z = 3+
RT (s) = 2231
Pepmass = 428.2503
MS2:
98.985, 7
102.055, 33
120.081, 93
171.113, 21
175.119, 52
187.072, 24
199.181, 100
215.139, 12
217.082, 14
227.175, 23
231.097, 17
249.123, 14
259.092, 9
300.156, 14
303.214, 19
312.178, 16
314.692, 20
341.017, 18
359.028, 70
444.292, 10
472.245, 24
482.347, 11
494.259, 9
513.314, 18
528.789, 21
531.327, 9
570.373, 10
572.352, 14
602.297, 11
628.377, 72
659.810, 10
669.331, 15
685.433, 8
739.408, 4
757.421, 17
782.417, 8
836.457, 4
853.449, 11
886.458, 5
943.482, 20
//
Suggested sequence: LILGEEPVEKR
Est. probability: 99%
Chemical formula: C57H99N15O18
Error: -0.1 ppm
Measured neutral mass: 1281.729 Da
Labelled peaks:
102.055 immonium E
171.113 int. LG
175.119 y1
187.072 int. GE
199.181 a2
227.175 b2
231.097 int. EE-CO
259.092 int. EE
300.156 int. LGE
303.214 y2
314.692 y5 2+
472.245 y8 2+
513.314 y4-H2O
528.789 y9 2+
531.327 y4
628.377 y5
739.408 y6-H2O
757.421 y6
886.458 y7
943.482 y8

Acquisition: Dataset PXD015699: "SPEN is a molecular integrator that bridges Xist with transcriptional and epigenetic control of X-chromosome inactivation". Organism: Mus musculus. Proteins were cut into peptides with trypsin. Instrument: Q Exactive HF-X; fragmentation: HCD.